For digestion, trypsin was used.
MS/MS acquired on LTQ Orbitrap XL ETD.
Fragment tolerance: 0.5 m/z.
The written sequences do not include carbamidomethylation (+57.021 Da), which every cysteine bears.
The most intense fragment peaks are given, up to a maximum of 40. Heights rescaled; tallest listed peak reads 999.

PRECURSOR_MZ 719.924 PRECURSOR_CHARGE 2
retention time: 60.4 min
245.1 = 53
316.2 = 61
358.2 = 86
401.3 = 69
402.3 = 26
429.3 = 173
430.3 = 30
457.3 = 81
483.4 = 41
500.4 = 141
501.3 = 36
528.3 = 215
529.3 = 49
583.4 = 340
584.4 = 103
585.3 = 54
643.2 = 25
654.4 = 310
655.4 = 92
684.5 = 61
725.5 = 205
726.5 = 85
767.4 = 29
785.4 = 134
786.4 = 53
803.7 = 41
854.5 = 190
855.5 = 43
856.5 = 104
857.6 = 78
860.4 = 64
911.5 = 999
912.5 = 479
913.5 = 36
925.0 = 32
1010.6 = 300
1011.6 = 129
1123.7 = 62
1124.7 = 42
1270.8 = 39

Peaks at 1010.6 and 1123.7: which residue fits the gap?
The residue matching the gap of 113.1 is leucine or isoleucine (L/I), residue mass 113.1.

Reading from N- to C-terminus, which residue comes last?
Arginine (R).

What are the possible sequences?
APFLVGEAAPVLVR (near certain)

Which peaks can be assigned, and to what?
b3 = 316.2, a4 = 401.3, b4 = 429.3, b4 isotope = 430.3, a5 = 500.4, b5 = 528.3, b5 isotope = 529.3, y5 = 583.4, y5 isotope = 584.4, b6 = 585.3, y6 = 654.4, y6 isotope = 655.4, y13++ = 684.5, y7 = 725.5, y7 isotope = 726.5, b8-H2O = 767.4, b8 = 785.4, b8 isotope = 786.4, y8 = 854.5, y8 isotope = 855.5, b9 = 856.5, y9 = 911.5, y9 isotope = 912.5, y10 = 1010.6, y10 isotope = 1011.6, y11 = 1123.7, y11 isotope = 1124.7, y12 = 1270.8

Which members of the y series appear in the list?
y5, y6, y7, y8, y9, y10, y11, y12 and y13.

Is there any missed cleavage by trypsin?
Zero.

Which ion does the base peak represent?
The m/z 911.5 peak is y9, meaning the last 9 residues (GEAAPVLVR), charge 1+.

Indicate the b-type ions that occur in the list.
b3, b4, b5, b6, b8 and b9.